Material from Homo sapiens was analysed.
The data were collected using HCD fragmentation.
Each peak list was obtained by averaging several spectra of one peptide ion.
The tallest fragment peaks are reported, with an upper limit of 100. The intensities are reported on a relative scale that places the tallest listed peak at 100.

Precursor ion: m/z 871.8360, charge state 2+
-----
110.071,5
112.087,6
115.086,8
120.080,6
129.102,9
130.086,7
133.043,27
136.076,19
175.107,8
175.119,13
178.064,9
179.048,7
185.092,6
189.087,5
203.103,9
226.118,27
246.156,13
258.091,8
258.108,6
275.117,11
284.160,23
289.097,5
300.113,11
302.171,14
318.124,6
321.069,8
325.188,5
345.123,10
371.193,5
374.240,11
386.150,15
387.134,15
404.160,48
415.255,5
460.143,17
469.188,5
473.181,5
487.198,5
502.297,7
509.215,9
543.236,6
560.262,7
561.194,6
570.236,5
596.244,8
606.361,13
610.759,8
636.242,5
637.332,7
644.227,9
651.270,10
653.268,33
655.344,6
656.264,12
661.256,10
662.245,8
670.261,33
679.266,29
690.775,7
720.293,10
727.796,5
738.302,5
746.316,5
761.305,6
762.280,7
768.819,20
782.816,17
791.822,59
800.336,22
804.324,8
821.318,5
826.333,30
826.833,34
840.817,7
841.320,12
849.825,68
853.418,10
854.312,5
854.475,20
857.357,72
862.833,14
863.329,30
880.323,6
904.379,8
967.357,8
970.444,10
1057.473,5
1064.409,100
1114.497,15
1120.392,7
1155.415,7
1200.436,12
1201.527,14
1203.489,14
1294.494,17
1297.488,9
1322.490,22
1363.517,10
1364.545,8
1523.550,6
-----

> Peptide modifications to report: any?
Yes, the peptide carries carbamidomethylation on C3, carbamidomethylation on C4, carbamidomethylation on C8, carbamidomethylation on C9 and carbamidomethylation on C13.

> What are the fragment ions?
179.048 y1 +C(+57.02), 404.160 y3 +PQ, 560.262 y4 +R, 720.293 y5 +C(+57.02), 880.323 y6 +C(+57.02), 967.357 y7 +S, 1064.409 y8 +P, 610.759 y9 2+ +R, 690.775 y10 2+ +C(+57.02), 821.318 y12 2+ +TC(+57.02), 203.103 b2 +TT, 679.266 b5 +C(+57.02)C(+57.02)R, 670.261 b10 2+, 782.816 b12 2+ +PQ, 289.097 y2-H2O, 386.150 y3-H2O, 387.134 y3-NH3, 543.236 y4-NH3, 1203.489 y9-NH3, 1363.517 y10-NH3, 1523.550 y11-NH3, 762.280 y11-NH3 2+, 185.092 b2-H2O, 345.123 b3-H2O, 661.256 b5-H2O, 662.245 b5-NH3, 1322.490 b10-NH3, 175.107 a2, 651.270 a5, 862.833 p-H2O 2+, 112.087 immonium R-NH3, 133.043 immonium C(cam)

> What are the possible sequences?
TTC(+57.02)C(+57.02)RPSC(+57.02)C(+57.02)RPQC(+57.02)
Chance of being right: 0.99

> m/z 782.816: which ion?
Identity of m/z 782.816: b12 2+ - the first 12 residues (TTCCRPSCCRPQ), charge 2+.

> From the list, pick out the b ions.
b2, b5, b10 and b12.

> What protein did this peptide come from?
Keratin-associated protein 4-4 (KRTAP4-4, Q9BYR3), residues 98 to 110.

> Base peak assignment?
m/z: 1064.409 | Ion: y8 | Description: the last 8 residues (PSCCRPQC), charge 1+